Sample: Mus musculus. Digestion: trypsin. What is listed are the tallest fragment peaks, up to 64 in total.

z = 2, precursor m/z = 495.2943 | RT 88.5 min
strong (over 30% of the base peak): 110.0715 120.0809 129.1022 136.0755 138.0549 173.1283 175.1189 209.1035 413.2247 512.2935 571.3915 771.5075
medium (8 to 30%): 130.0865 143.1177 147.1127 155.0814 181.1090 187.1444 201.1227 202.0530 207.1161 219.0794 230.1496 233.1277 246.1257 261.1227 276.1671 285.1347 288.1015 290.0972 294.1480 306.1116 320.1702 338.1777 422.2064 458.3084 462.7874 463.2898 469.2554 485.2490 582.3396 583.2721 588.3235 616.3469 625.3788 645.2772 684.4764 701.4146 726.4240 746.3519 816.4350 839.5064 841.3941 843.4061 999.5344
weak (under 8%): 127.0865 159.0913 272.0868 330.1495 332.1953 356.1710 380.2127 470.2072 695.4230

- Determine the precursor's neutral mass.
  (m/z − 1.00728) × 2 = 988.574 Da.

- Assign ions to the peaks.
  175.1189 y(1), 458.3084 y(4), 571.3915 y(5), 684.4764 y(6), 771.5075 y(7), 219.0794 b(2), 306.1116 b(3), 155.0814 b(2)-CH4SO, 288.1015 b(3)-H2O

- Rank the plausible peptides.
  #1 AM[Oxidation]SIIALVR [confident]
Probable second peptide in the scan: SIHFC[Carbamidomethyl]ITLVHTR (3+, m/z 495.27): 201.1227 b(2), 276.1671 y(2), 413.2247 y(3), 485.2490 b(4), 512.2935 y(4), 625.3788 y(5), 645.2772 b(5), 726.4240 y(6), 839.5064 y(7), 999.5344 y(8)